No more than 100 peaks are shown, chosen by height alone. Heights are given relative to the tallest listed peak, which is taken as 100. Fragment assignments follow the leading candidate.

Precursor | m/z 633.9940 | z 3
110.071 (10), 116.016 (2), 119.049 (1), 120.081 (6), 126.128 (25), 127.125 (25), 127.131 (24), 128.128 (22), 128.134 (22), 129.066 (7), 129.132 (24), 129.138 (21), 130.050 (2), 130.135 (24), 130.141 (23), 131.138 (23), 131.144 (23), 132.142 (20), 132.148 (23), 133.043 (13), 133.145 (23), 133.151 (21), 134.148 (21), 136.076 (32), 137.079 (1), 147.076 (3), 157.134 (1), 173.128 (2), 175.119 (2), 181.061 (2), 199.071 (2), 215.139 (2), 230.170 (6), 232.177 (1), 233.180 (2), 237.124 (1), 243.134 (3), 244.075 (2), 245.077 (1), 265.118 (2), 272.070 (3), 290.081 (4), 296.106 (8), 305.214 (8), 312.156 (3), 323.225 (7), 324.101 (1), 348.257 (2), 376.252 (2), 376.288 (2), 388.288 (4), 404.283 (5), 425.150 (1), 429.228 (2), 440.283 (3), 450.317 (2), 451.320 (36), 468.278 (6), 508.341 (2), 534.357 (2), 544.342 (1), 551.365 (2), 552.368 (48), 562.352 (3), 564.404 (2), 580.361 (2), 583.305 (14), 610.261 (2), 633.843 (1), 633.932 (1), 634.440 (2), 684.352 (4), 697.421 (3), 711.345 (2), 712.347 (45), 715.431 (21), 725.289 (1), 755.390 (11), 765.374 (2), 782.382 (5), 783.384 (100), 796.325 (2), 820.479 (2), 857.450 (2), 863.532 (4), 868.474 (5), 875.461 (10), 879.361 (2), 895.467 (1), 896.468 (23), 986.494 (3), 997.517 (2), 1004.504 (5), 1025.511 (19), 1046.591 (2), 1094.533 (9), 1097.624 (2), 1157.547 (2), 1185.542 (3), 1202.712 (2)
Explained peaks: 451.32: y1 +K(tmtpro) | 552.37: y2 +T | 715.43: y3 +Y | 875.46: y4 +C(cam) | 1004.50: y5 +E | 468.28: b1 +(tmtpro)-Y | 583.31: b2 +D | 712.35: b3 +E | 783.38: b4 +A | 896.47: b5 +I | 1025.51: b6 +E | 1185.54: b7 +C(cam) | 534.36: y2-H2O | 697.42: y3-H2O | 857.45: y4-H2O | 429.23: y4-H2O²⁺ | 986.49: y5-H2O | 765.37: b4-H2O | 440.28: a1 | 684.35: a3 | 755.39: a4 | 868.47: a5 | 997.52: a6 | 1157.55: a7 | 215.14: internal IE-CO | 237.12: internal YT-CO | 243.13: internal IE | 245.08: internal DE | 265.12: internal YT | 272.07: internal EC(cam)-H2O | 290.08: internal EC(cam) | 296.11: internal C(cam)Y-CO | 324.10: internal C(cam)Y | 425.15: internal C(cam)YT | 133.04: immonium C(cam) | 136.08: immonium Y | 305.21: cleaved tag | 126.13: tag reporter | 127.13: tag reporter | 127.13: tag reporter | 128.13: tag reporter | 128.13: tag reporter | 129.13: tag reporter | 129.14: tag reporter | 130.14: tag reporter | 130.14: tag reporter | 131.14: tag reporter | 131.14: tag reporter | 132.14: tag reporter | 132.15: tag reporter | 133.15: tag reporter | 133.15: tag reporter | 134.15: tag reporter | 137.08: immonium Y iso1
Candidate peptides:
1) (tmtpro)-YDEAIEC(cam)YTK(tmtpro) (near certain)
Modifications: a TMTpro tag on the N-terminus, carbamidomethylation on C7 and a TMTpro tag on K10
Elemental formula: C72[13C]14H132N14[15N]4O27S
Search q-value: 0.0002
Source protein: RNA polymerase II-associated protein 3 (Rpap3, Q68FQ7)
Order not shown by the fragments: none

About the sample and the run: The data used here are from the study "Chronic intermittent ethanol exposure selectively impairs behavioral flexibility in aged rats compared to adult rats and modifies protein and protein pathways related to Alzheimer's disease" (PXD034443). The sample was prepared from Rattus norvegicus. Recorded for this sample: material: hippocampus; time: young adult (8 weeks old at start); tmt mix: ethanol gavage and water gavage rats; fraction: 17. Proteins were proteolysed with trypsin. The instrument used was Q Exactive HF.